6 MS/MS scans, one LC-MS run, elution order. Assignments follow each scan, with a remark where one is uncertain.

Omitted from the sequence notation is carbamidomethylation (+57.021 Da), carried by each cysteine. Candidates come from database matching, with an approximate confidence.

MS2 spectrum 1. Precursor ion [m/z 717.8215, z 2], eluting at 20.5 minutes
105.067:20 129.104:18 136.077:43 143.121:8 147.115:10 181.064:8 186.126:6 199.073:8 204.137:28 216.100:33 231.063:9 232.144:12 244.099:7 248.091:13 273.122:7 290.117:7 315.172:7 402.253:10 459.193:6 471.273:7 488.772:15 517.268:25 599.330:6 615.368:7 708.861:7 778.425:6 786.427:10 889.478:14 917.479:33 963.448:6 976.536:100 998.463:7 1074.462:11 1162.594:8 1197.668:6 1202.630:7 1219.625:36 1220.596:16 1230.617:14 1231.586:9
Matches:
- GSYEDAVHSGALND (prob. 0.60)
Neutral mass: 1433.628 Da
Matched peaks: 136.077: imm. Y, 231.063: y2-NH3, 248.091: y2, 290.117: b3-H2O, 998.463: y10, 1074.462: b11

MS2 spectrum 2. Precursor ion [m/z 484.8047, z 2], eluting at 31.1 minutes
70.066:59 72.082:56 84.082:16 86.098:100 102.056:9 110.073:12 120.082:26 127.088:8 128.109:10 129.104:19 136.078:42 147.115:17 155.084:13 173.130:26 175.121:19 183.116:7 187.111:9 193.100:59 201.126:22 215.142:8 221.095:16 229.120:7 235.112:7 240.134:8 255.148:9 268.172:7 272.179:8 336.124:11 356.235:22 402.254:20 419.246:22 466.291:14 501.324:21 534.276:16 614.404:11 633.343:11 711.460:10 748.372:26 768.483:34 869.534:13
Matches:
- VTGPLVLNR (prob. 0.99)
Mods: none
Molecular formula: C43H77N13O12
Precursor mass error: +13.8 ppm
Taxon: Homo sapiens
Neutral mass: 967.595 Da
Termini: one end was not made by the enzyme
Matched peaks: 70.066: imm. P, 72.082: imm. V, 86.098: imm. L/I, 127.088: internal GP-CO, 155.084: internal GP, 173.130: a2, 175.121: y1, 183.116: b2-H2O, 201.126: b2, 240.134: b3-H2O, 356.235: y6++, 402.254: y3, 501.324: y4, 614.404: y5, 711.460: y6, 768.483: y7, 869.534: y8

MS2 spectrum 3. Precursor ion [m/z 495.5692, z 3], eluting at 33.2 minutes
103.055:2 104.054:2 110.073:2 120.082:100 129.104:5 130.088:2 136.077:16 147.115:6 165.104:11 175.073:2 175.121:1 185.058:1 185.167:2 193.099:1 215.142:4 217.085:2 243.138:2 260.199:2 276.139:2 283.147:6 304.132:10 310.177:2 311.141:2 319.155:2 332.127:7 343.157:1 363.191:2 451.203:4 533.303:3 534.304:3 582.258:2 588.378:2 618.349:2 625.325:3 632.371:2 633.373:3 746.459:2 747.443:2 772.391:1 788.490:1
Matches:
- ISHDEMFSDIYK (prob. 0.80)
Neutral mass: 1483.686 Da
Matched peaks: 104.054: imm. M, 110.073: imm. H, 120.082: imm. F, 129.104: y1-H2O, 130.088: y1-NH3, 136.077: imm. Y, 147.115: y1, 310.177: y2, 582.258: b5, 625.325: y5, 772.391: y6

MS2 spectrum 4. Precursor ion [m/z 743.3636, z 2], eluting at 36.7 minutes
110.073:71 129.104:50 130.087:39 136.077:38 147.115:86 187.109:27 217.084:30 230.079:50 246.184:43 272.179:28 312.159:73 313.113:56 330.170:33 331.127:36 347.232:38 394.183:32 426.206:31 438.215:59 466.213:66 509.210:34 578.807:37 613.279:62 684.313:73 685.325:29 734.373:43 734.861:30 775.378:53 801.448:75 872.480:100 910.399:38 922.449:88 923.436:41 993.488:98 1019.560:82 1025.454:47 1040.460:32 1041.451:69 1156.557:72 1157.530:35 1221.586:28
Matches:
- DTLYAFNSGNVER (prob. 0.90)
Mods: none
Molecular formula: C64H96N18O23
Precursor mass error: +15.5 ppm
Taxon: Homo sapiens
Neutral mass: 1484.713 Da
Termini: one end was not made by the enzyme
Matched peaks: 136.077: imm. Y, 217.084: b2, 312.159: b3-H2O, 330.170: b3, 775.378: y7, 922.449: y8, 993.488: y9, 1156.557: y10

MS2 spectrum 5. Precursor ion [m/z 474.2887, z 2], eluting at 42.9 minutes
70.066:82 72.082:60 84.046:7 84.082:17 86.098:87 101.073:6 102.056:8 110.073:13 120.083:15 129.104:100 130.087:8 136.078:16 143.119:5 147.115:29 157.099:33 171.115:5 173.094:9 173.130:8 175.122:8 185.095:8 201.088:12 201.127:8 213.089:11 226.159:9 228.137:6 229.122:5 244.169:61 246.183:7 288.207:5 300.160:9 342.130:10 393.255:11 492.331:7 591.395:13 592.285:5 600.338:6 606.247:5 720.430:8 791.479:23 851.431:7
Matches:
- GVAEVVFVK (prob. 0.99)
Mods: none
Molecular formula: C45H74N10O12
Precursor mass error: +14.8 ppm
Taxon: Homo sapiens
Neutral mass: 946.563 Da
Termini: one end was not made by the enzyme
Matched peaks: 72.082: imm. V, 84.046: imm. E-H2O, 84.082: imm. K-NH3, 102.056: imm. E, 120.083: imm. F, 129.104: a2, 130.087: y1-NH3, 143.119: internal VA-CO, 147.115: y1, 157.099: b2, 171.115: internal VA, 173.094: internal AE-CO, 201.088: internal AE, 201.127: internal EV-CO, 228.137: b3, 229.122: internal EV, 246.183: y2, 300.160: internal VAE, 393.255: y3, 591.395: y5, 791.479: y7

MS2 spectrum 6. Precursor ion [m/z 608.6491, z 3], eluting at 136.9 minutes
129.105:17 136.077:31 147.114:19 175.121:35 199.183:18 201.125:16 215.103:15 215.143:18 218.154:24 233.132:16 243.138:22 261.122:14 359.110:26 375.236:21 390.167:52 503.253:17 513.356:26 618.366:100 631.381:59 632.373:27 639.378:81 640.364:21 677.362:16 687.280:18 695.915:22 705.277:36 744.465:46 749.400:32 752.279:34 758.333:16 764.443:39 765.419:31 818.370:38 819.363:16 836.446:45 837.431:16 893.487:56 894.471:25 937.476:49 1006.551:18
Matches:
- EADPYEIIESFNVVAK (prob. 0.90)
Mods: none
Molecular formula: C83H126N18O28
Precursor mass error: +14.6 ppm
Taxon: Homo sapiens
Neutral mass: 1822.925 Da
Termini: one end was not made by the enzyme
Matched peaks: 129.105: y1-H2O, 136.077: imm. Y, 147.114: y1, 201.125: y2-NH3, 218.154: y2, 687.280: b6-H2O, 764.443: y7, 818.370: b7, 893.487: y8

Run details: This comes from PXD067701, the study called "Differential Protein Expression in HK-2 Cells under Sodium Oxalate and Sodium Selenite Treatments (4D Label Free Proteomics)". Sample: Homo sapiens. Proteolysis was carried out with trypsin. Instrument and fragmentation method: Q Exactive, HCD.